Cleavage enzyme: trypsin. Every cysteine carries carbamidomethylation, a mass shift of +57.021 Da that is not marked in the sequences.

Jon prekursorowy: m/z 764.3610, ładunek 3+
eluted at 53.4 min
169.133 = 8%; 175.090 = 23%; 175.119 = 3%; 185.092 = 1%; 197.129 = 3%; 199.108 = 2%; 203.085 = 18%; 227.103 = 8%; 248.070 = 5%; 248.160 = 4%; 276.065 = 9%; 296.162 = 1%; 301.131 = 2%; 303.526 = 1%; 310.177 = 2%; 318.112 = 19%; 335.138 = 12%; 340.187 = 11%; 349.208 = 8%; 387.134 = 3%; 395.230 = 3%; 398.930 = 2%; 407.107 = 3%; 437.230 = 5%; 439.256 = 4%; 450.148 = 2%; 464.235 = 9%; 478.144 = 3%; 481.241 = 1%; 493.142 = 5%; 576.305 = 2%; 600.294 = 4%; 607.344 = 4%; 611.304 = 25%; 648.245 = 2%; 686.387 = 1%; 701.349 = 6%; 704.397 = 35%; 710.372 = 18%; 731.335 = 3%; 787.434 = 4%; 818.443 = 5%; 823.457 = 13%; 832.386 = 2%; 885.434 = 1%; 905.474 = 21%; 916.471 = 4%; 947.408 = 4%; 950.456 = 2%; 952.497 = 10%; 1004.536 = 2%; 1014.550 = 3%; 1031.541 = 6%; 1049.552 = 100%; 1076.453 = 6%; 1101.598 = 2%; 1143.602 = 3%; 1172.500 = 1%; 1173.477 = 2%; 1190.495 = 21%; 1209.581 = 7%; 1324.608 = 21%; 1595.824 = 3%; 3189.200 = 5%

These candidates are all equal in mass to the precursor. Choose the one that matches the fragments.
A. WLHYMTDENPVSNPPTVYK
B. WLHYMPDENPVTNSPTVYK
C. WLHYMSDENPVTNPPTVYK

Candidate A, WLHYMTDENPVSNPPTVYK. Matched b and y ions stand at 14 for A, 5 for B and 7 for C.

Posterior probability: 0.90
Assignments:
- 296.162: internal PPT
- 310.177: y2
- 395.230: internal PPTV
- 437.230: b3
- 600.294: b4
- 607.344: y5
- 686.387: y6-H2O
- 704.397: y6
- 731.335: b5
- 818.443: y7
- 832.386: b6
- 905.474: y8
- 947.408: b7
- 1004.536: y9
- 1076.453: b8
- 1101.598: y10
- 1173.477: b9-NH3
- 1190.495: b9
Apparently also in the isolation window: AMDCPELVFDTTK, charge 2, m/z 763.85; its peaks: b2 203.085, y2 248.160, b3 318.112, y3 349.208, y4 464.235, b4 478.144, y5 611.304, y6 710.372, y7 823.457, y8 952.497, y9 1049.552, y10 1209.581, y11 1324.608